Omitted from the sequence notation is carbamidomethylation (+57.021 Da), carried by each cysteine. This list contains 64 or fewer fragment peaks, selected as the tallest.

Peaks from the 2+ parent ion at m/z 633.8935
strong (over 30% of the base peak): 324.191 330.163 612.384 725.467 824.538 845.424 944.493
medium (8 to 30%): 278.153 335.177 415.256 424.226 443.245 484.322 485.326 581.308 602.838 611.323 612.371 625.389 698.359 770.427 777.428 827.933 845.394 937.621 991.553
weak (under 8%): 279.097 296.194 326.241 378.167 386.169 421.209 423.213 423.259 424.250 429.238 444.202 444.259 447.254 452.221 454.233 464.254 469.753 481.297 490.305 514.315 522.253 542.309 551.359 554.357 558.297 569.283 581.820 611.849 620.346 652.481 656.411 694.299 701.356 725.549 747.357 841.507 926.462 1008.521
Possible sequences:
#1 TDLIVIQPLVR (confidence 0.99)
Elemental formula: C58H103N15O16
Calculated mass: 1265.7707 Da
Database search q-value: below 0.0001
From protein: Outer membrane protein beta-barrel domain-containing protein (SAMN05444388_104137, A0A1M5MDL2)
Organism: Flavobacterium johnsoniae
Precursor neutral mass: 1265.772 Da
Order not shown by the fragments: T1-L3, P8-R11
Matched peaks: y_4 (484.322), y_5 (612.384), y_6 (725.467), y_7 (824.538), y_8 (937.621), b_3 (330.163), b_4 (443.245), b_5 (542.309), a_4 (415.256), prec-NH3²⁺ (625.389), int(LIV) (326.241)

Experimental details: Organism: Flavobacterium johnsoniae. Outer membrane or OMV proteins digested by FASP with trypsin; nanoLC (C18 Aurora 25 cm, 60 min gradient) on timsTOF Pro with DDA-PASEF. The sample: medium: CYE medium. The peptides come from proteins digested with trypsin. Instrument for these spectra: timsTOF Pro.